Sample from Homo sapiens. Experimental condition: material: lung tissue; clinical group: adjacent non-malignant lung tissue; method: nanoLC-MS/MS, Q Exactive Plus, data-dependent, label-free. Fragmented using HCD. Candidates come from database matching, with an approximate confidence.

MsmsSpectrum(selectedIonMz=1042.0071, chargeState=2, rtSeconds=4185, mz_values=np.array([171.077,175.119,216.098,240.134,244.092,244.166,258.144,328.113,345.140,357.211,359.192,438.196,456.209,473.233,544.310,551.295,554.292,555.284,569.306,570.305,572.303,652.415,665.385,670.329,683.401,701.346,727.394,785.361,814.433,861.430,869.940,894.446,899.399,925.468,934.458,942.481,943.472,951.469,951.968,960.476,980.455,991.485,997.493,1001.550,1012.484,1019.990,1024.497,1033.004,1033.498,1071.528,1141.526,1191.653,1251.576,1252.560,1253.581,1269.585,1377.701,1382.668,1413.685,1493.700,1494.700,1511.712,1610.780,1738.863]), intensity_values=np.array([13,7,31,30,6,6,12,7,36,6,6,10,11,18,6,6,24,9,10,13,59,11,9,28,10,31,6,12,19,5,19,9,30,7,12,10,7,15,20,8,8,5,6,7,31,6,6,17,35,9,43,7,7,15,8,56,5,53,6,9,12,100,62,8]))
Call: TNEKVELQELNDRFANY (very strong)
Modified residues: none; Molecular formula: C90H139N25O32; Monoisotopic mass: 2082.0018 Da; Precursor error: -1.0 ppm; Intensity explained: 83%; Backbone bonds with an ion: 14 of 16; Neutral mass: 2082.000 Da; Stretches of unproven order: R13-A15
Assigned peaks:
  216.098 b2
  240.134 internal EK-H2O
  244.092 internal NE
  258.144 internal EK
  328.113 b3-NH3
  345.140 b3
  357.211 internal EKV
  456.209 b4-NH3
  473.233 b4
  544.310 a5
  554.292 b5-H2O
  572.303 b5
  670.329 y5
  701.346 b6
  785.361 y6
  814.433 b7
  861.430 y14-NH3++
  869.940 y14++
  894.446 b15++
  899.399 y7
  925.468 b8-NH3
  934.458 y15++
  942.481 b8
  951.469 b16++
  951.968 b16++ isotope
  991.485 y16++
  1012.484 y8
  1033.004 precursor-H2O++
  1033.498 precursor-NH3++
  1071.528 b9
  1141.526 y9
  1251.576 y10-H2O
  1252.560 y10-NH3
  1269.585 y10
  1382.668 y11
  1413.685 b12
  1493.700 y12-H2O
  1494.700 y12-H2O isotope
  1511.712 y12
  1610.780 y13
  1738.863 y14